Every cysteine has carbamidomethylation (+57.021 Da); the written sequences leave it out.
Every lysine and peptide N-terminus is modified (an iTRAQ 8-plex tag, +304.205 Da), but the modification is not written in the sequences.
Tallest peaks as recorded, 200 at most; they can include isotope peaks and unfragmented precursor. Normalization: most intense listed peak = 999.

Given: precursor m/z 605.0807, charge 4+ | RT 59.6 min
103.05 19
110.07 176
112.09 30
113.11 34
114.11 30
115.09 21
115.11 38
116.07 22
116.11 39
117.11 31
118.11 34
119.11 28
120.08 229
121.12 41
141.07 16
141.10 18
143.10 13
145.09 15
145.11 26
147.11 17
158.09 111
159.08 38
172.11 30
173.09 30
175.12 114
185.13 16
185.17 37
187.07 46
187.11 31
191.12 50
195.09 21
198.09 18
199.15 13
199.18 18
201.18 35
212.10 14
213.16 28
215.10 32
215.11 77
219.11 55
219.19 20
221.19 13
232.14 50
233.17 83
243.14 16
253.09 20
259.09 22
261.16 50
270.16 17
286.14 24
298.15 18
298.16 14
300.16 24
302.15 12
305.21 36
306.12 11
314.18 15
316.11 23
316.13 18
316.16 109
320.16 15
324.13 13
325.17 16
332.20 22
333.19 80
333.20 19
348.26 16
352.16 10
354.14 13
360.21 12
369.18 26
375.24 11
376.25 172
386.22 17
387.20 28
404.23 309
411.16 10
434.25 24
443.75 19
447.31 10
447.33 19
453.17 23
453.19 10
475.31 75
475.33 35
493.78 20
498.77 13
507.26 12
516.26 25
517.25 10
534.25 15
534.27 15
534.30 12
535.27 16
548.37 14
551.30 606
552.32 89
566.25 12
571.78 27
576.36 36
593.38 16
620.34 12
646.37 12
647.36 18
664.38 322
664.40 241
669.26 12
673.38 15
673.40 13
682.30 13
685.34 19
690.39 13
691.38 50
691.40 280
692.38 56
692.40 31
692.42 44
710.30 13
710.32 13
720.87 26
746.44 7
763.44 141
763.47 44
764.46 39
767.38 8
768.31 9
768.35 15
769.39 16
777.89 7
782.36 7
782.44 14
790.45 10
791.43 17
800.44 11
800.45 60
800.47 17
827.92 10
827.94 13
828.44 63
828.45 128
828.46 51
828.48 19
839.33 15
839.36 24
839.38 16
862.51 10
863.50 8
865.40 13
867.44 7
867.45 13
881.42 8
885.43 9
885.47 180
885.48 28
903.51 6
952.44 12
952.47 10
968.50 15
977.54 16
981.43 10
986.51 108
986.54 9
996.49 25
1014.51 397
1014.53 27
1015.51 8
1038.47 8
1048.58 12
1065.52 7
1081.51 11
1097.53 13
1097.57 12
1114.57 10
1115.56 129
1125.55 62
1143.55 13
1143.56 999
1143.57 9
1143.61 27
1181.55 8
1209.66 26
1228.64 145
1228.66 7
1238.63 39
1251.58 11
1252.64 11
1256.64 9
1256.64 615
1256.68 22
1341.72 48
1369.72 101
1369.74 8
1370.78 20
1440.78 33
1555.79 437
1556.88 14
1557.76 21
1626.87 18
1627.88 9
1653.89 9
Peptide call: AVTDHGEELIADVVLFATGR
Confidence: confident
Theoretical neutral mass: 2416.2905 Da | Precursor mass error: +1.3 ppm | Backbone bonds with an ion: 19 of 19 | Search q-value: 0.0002 | Protein: Glutathione reductase (Ahy_B09g094549, A0A444XBH6) | Residues whose order the peaks leave open: none
Marked peaks: 175.12 y(1), 232.14 y(2), 333.19 y(3), 404.23 y(4), 551.30 y(5), 664.38 y(6), 763.44 y(7), 862.51 y(8), 977.54 y(9), 1048.58 y(10), 376.25 b(1), 475.31 b(2), 576.36 b(3), 691.40 b(4), 828.45 b(5), 885.47 b(6), 1014.51 b(7), 1143.56 b(8), 1256.64 b(9), 1369.72 b(10), 1440.78 b(11), 720.87 b(11)^2, 1555.79 b(12), 827.94 b(13)^2, 158.09 y(1)-NH3, 215.11 y(2)-NH3, 316.16 y(3)-NH3, 386.22 y(4)-H2O, 387.20 y(4)-NH3, 534.27 y(5)-NH3, 646.37 y(6)-H2O, 647.36 y(6)-NH3, 673.38 b(4)-H2O, 867.45 b(6)-H2O, 996.49 b(7)-H2O, 1125.55 b(8)-H2O, 1238.63 b(9)-H2O, 769.39 b(12)-H2O^2, 348.26 a(1), 447.33 a(2), 548.37 a(3), 800.45 a(5), 1115.56 a(8), 1228.64 a(9), 1341.72 a(10), 141.07 TG-H2O internal, 159.08 TG internal, 173.09 AT internal, 185.13 IA internal, 185.17 VL-CO internal, 187.07 GE internal, 191.12 FA-CO internal, 195.09 HG internal, 199.15 VV internal, 213.16 VL internal, 219.11 FA internal, 233.17 LF-CO internal, 243.14 EL internal, 253.09 DH internal, 259.09 EE internal, 261.16 LF internal, 302.15 FAT-H2O internal, 306.12 HGE-H2O internal, 320.16 FAT internal, 324.13 HGE internal, 354.14 TDH internal, 411.16 TDHG internal, 453.17 HGEE internal, 110.07 imm H, 112.09 imm R-NH3, 305.21 whole tag, 113.11 reporter ion, 114.11 reporter ion, 115.11 reporter ion, 116.11 reporter ion, 117.11 reporter ion, 118.11 reporter ion, 119.11 reporter ion, 121.12 reporter ion, 692.40 b(4) M+1, 1015.51 b(7) M+1

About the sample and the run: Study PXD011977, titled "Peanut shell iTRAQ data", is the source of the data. Sample from Arachis hypogaea. Sample conditions: run type: fraction series; material: shell; extract: high-pH reversed-phase peptide fraction; itraq channels: mixed treatment conditions. Peptides were produced with trypsin as the protease. Measurements were performed with TripleTOF 5600 as the instrument.